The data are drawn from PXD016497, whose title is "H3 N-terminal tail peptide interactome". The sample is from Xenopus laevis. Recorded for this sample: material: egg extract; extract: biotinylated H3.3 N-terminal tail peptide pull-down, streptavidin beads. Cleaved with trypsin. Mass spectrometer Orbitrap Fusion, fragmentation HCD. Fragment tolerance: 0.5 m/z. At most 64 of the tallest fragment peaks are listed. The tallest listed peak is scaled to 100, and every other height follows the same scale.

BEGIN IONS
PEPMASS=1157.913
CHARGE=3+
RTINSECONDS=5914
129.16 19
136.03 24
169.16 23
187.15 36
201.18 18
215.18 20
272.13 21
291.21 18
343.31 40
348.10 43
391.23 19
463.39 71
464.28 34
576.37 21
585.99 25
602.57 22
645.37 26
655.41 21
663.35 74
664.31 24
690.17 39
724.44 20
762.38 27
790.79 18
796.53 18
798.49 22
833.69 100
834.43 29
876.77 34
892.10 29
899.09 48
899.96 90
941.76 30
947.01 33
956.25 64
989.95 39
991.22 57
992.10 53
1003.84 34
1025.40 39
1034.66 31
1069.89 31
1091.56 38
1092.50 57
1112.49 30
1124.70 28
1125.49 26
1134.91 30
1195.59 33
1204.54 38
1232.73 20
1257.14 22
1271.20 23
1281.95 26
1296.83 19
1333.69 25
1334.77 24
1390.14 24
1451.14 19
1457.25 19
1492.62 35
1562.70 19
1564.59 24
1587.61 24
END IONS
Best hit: TIGAKPVAHIDQFTADMLASAELAEEVSLN[+0.9840]GSGK
Match confidence: confident, 98%
Alternative assignments: none
PTMs: deamidation on N30
Formula: C150H243N39O53S
Intensity explained: 45%
Bond coverage: 18 of 33
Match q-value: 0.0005
Order not shown by the fragments: K5-D16, A24-E26, S32-K34
Fragment ions:
y1-H2O 129.16
a2 187.15
b2 215.18
b3 272.13
y3 291.21
b4 343.31
y4 348.10
y5 463.39
y6 576.37
y7-H2O 645.37
y7 663.35
y7 isotope 664.31
b13(2+) or b20(3+) 690.17
y8 762.38
b16(2+) 833.69
b17(2+) 899.09
b19(2+) 991.22
b20(2+) 1034.66
b21(2+) 1069.89
y11 1091.56
y33(3+) 1124.70
b22(2+) 1134.91
y12 1204.54
y13 1333.69
y13 isotope 1334.77
y16 1562.70